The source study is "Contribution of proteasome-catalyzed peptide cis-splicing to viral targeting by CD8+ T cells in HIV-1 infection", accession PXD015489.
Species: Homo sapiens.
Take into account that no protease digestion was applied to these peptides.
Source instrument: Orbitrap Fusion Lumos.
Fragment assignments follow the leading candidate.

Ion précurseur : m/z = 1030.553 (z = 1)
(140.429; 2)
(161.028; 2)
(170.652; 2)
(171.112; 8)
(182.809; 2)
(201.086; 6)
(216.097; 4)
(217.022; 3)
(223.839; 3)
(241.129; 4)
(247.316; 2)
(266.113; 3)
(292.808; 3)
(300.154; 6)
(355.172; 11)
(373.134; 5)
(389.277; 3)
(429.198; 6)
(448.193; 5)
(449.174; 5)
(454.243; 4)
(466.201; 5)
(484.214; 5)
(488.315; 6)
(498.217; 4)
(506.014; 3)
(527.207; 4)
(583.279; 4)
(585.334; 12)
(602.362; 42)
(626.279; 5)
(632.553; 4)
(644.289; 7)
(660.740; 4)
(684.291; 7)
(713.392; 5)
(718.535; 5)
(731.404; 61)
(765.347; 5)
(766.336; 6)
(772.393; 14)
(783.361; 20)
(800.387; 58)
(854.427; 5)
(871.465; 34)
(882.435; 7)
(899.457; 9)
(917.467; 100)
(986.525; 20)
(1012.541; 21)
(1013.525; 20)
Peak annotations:
| m/z | ion |
|---|---|
| 488.32 | y4 |
| 602.36 | y5 +N |
| 731.40 | y6 +E |
| 171.11 | b2 +VA |
| 300.15 | b3 +E |
| 429.20 | b4 +E |
| 644.29 | b6 +NT |
| 800.39 | b7 +R |
| 899.46 | b8 +V |
| 585.33 | y5-NH3 |
| 713.39 | y6-H2O |
| 626.28 | b6-H2O |
| 783.36 | b7-NH3 |
| 882.44 | b8-NH3 |
| 772.39 | a7 |
| 871.47 | a8 |
| 1012.54 | p-H2O |
| 1013.53 | p-NH3 |
| 201.09 | int. AE |
| 216.10 | int. NT |
| 373.13 | int. EEN |
Best hit: VAEENTRVL
Chance of being right: 0.99
PTMs: none
Elemental formula: C43H75N13O16
Monoisotopic mass: 1029.5455 Da
Matched intensity: 60%
Backbone bonds with an ion: 7 of 8
Protein: Ubiquitin carboxyl-terminal hydrolase 16 (USP16, Q9Y5T5)
Protein's organism: Homo sapiens
Neutral mass: 1029.546 Da
Stretches of unproven order: V1-A2